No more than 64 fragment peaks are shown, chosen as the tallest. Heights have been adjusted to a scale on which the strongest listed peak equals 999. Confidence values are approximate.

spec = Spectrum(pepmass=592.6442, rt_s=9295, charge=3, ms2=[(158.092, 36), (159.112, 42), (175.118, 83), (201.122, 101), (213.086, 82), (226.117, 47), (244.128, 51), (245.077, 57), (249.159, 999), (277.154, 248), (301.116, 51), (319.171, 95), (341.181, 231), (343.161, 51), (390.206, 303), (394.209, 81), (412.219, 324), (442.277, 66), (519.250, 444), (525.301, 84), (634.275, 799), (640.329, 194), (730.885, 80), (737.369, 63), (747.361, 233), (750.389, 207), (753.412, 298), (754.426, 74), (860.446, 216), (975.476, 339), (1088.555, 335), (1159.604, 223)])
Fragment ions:
175.12	y1
319.17	y3
390.21	y4
519.25	y5
634.28	y6
747.36	y7
860.45	y8
975.48	y9
1088.56	y10
1159.60	y11
750.39	y14 2+
277.15	b2
158.09	y1-NH3
249.16	a2
213.09	internal PD
244.13	internal DK
245.08	internal DE
341.18	internal PDK
412.22	internal PDKA
525.30	internal PDKAI
640.33	internal PDKAID
Assignment: YLPDKAIDLIDEAGSR, 0.99
Molecular formula: C78H126N20O27 | Calculated mass: 1774.9101 Da | Precursor mass error: +0.4 ppm | Matched intensity: 85% | Cleavages seen: 11 of 15 | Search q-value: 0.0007 | Order not fixed by the main ion series: Y1-L2, P3-K5, G14-S15

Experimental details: The digest was prepared with trypsin. The peptides were measured on Q Exactive HF.